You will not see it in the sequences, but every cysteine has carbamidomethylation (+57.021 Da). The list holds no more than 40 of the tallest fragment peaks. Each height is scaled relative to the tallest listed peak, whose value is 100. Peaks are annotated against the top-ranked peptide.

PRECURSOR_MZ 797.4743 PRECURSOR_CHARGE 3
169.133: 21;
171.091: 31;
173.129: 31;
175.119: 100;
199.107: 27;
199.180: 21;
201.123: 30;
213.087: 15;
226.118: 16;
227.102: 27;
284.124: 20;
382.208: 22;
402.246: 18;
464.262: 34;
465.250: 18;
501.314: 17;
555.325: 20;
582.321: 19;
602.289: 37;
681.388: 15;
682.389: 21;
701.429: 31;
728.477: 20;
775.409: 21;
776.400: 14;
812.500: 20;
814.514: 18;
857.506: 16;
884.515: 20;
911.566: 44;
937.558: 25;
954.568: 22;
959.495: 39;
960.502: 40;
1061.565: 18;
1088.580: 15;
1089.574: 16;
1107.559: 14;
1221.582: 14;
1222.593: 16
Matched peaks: none made
Leading candidate: not identified
Neutral mass: 2389.401 Da

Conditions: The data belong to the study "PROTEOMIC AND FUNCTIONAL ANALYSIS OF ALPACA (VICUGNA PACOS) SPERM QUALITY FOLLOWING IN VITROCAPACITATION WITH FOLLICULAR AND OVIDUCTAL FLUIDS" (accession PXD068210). Sample source (organism): Vicugna pacos. The sample: material: follicular fluid; time: preovulatory (7-9 mm follicles). The digesting enzyme was trypsin. Instrument used: Q Exactive. Fragmentation used: HCD.